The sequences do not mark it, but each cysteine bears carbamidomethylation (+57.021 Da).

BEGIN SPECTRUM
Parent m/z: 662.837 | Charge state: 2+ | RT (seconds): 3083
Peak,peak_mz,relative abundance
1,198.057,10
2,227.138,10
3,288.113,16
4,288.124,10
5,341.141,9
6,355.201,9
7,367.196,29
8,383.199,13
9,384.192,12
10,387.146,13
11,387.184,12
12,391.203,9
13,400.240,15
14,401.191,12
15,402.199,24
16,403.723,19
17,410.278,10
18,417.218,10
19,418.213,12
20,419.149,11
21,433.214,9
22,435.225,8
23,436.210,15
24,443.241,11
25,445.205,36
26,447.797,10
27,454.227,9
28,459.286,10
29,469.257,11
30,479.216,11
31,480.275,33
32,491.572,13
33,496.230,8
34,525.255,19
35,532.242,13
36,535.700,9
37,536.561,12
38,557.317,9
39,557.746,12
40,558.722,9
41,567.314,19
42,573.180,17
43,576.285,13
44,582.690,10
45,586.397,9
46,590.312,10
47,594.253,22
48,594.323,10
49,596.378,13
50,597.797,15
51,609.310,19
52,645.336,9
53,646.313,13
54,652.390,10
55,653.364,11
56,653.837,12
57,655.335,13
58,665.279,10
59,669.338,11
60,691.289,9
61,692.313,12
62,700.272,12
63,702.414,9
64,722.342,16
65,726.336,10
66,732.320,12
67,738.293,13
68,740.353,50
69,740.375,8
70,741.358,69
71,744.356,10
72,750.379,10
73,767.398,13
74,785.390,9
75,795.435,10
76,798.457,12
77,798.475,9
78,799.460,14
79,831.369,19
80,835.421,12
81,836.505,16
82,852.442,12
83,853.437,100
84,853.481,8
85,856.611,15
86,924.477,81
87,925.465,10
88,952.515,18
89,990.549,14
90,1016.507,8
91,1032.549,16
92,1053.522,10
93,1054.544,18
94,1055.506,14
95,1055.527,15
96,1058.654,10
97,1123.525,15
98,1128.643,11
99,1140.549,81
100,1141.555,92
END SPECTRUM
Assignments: 367.196 -> y3 | 480.275 -> y4 | 609.310 -> y5 | 740.375 -> y6 | 853.437 -> y7 | 924.477 -> y8 | 1053.522 -> y9 | 1140.549 -> y10 | 401.191 -> b4 | 722.342 -> y6-18 | 835.421 -> y7-18 | 418.213 -> y7-18^2 | 1123.525 -> y10-17 | 383.199 -> b4-18 | 454.227 -> b5-18 | 567.314 -> b6-18 | 653.837 -> precursor-18^2 | 288.113 -> int SEA | 445.205 -> int EALM | 1141.555 -> y10 M+1
Ranked matches:
1) ALSEALMELGYK (prob. 0.99)
Theoretical neutral mass: 1323.6744 Da
Share of listed intensity explained: 37%
Bonds covered: 8 of 11
Neutral mass: 1323.659 Da
Order not fixed by the main ion series: A1-L2, G10-K12

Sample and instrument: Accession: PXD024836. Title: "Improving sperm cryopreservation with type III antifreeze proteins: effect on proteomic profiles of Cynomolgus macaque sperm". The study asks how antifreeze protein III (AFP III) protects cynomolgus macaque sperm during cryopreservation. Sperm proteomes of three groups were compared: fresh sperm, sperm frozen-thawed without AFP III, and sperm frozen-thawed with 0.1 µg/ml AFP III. Sample conditions: organism: Macaca fascicularis; material: sperm. Digestion: trypsin. Mass spectrometer: timsTOF Pro.